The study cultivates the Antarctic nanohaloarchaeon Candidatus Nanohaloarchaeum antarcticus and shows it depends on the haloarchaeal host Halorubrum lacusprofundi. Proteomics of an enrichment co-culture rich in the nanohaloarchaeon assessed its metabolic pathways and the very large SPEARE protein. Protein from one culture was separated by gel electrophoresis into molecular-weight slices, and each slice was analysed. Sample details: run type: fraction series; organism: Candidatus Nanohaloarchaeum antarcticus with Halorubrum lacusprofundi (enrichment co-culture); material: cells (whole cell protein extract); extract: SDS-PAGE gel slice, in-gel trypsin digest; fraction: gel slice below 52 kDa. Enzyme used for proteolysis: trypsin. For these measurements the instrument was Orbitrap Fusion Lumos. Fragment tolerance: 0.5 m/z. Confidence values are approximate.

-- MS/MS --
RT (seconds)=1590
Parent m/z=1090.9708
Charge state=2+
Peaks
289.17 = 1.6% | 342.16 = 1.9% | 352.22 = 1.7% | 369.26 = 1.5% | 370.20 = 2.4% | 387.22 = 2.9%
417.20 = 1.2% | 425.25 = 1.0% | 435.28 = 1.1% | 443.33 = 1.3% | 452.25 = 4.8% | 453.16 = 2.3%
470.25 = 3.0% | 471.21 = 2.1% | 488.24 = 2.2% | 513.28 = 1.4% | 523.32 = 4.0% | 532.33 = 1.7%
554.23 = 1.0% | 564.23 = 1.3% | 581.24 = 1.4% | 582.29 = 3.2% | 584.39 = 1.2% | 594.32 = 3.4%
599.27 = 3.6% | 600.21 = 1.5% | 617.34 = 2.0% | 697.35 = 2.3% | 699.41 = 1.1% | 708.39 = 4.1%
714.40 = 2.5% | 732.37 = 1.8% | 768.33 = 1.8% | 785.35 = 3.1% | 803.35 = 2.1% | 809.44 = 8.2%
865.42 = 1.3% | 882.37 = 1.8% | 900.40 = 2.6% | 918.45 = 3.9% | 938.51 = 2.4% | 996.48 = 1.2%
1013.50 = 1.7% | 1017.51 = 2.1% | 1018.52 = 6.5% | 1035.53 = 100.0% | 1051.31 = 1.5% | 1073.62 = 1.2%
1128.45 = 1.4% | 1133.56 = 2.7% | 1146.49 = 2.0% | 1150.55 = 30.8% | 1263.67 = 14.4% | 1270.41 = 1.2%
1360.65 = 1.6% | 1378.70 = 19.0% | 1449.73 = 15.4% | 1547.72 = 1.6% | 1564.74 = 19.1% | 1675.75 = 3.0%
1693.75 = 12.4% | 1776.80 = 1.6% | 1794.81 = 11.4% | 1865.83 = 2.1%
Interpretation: GGSNATEDADIDPETNAAYNR
Reliability: confident
Other possibilities: none
Mods: none; Calculated mass: 2179.9254 Da; Precursor mass error: +0.8 ppm; Intensity explained: 88%; Cleavages seen: 16 of 20; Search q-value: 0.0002; Precursor neutral mass: 2179.927 Da
Fragment annotation: 289.17 = y_2, 370.20 = b_5-NH3, 387.22 = b_5, 452.25 = y_3, 470.25 = b_6-H2O, 488.24 = b_6, 523.32 = y_4, 594.32 = y_5, 599.27 = b_7-H2O, 617.34 = b_7, 708.39 = y_6, 714.40 = b_8-H2O, 732.37 = b_8, 785.35 = b_9-H2O, 803.35 = b_9, 809.44 = y_7, 900.40 = b_10-H2O, 918.45 = b_10, 938.51 = y_8, 1013.50 = b_11-H2O, 1017.51 = y_9-H2O, 1018.52 = y_9-NH3, 1035.53 = y_9, 1128.45 = b_12-H2O, 1133.56 = y_10-NH3, 1146.49 = b_12, 1150.55 = y_10, 1263.67 = y_11, 1360.65 = y_12-H2O, 1378.70 = y_12, 1449.73 = y_13, 1564.74 = y_14, 1675.75 = y_15-H2O, 1693.75 = y_15, 1776.80 = y_16-H2O, 1794.81 = y_16, 1865.83 = y_17